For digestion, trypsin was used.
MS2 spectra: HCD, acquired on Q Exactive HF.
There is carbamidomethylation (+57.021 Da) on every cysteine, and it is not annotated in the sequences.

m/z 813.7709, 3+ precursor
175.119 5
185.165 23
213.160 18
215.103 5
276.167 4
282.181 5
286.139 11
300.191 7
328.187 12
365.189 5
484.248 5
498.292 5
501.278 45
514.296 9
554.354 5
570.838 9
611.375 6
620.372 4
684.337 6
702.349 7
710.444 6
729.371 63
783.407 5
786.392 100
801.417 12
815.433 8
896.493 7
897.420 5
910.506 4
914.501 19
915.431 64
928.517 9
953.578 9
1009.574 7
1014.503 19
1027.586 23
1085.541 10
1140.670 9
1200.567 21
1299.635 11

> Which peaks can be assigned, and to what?
* 175.12 = y1
* 276.17 = y2
* 501.28 = y4
* 729.37 = y6
* 365.19 = y6^2
* 786.39 = y7
* 915.43 = y8
* 1014.50 = y9
* 1085.54 = y10
* 1200.57 = y11
* 1299.64 = y12
* 213.16 = b2
* 300.19 = b3
* 702.35 = b7
* 801.42 = b8
* 914.50 = b9
* 1027.59 = b10
* 1140.67 = b11
* 484.25 = y4-NH3
* 897.42 = y8-H2O
* 282.18 = b3-H2O
* 684.34 = b7-H2O
* 783.41 = b8-H2O
* 896.49 = b9-H2O
* 1009.57 = b10-H2O
* 185.17 = a2
* 215.10 = int. VD
* 286.14 = int. VDA
* 328.19 = int. LVD

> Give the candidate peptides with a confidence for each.
VLSMVDGVLLLVDAVEGPMPQTR (confidence 99%)